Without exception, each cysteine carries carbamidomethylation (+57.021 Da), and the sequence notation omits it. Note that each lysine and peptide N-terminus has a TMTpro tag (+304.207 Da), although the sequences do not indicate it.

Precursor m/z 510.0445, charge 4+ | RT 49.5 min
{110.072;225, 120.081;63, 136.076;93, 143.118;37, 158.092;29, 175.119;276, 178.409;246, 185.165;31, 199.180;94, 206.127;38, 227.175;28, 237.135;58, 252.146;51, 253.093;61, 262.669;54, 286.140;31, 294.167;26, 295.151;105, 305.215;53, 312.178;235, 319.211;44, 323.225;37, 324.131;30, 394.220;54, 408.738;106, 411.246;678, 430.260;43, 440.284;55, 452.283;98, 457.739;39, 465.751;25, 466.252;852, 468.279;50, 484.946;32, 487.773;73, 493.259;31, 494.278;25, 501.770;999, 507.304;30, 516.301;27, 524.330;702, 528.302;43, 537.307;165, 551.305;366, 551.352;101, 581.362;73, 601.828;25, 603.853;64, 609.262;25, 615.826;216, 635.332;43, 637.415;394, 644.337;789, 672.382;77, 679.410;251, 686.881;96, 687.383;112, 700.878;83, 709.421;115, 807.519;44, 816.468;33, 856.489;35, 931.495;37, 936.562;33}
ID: FVQHDAVEGILIVHR
Conf.: 99%
Runners-up: none found
Mods: only the fixed ones
Molecular formula: C87[13C]7H150N24[15N]2O24
Monoisotopic mass: 2036.1492 Da
Bond coverage: 14 of 14
From protein: SHC SH2 domain-binding protein 1 (SHCBP1, Q8NEM2)
Protein positions: 438-452
Taxon: Homo sapiens
Stretches of unproven order: none
What each peak is: 110.07 [immonium H], 120.08 [immonium F], 158.09 [y1-NH3], 175.12 [y1], 199.18 [int. IL-CO], 206.13 [y3^2+], 227.18 [int. IL], 237.14 [int. VH], 253.09 [int. HD], 262.67 [y4^2+], 286.14 [int. DAV], 294.17 [y2-H2O], 295.15 [y2-NH3], 305.22 [tag ion], 312.18 [y2], 319.21 [y5^2+], 324.13 [int. HDA], 394.22 [y3-NH3], 408.74 [b4^2+], 411.25 [y3], 452.28 [b1], 457.74 [b5-NH3^2+], 466.25 [b5^2+], 493.26 [b6-NH3^2+], 501.77 [b6^2+], 507.30 [y4-NH3], 524.33 [y4], 551.31 [b7^2+], 551.35 [b2], 615.83 [b8^2+], 635.33 [b9-H2O^2+], 637.42 [y5], 644.34 [b9^2+], 679.41 [b3], 700.88 [b10^2+], 807.52 [y7], 816.47 [b4], 931.50 [b5], 936.56 [y8]

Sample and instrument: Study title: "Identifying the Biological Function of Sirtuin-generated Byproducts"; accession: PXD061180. The sample was obtained from Homo sapiens. Recorded for this sample: strain: HCT116; material: cell lysate; extract: soluble fraction after 48-58 °C heat gradient; multiplexed treatments: water control, O-acetyl-ADP-ribose, ADP-ribose, nicotinamide, NAD, AMP (1 mM each). enzyme=trypsin. Fragmentation by HCD; spectra measured on Orbitrap Fusion Lumos.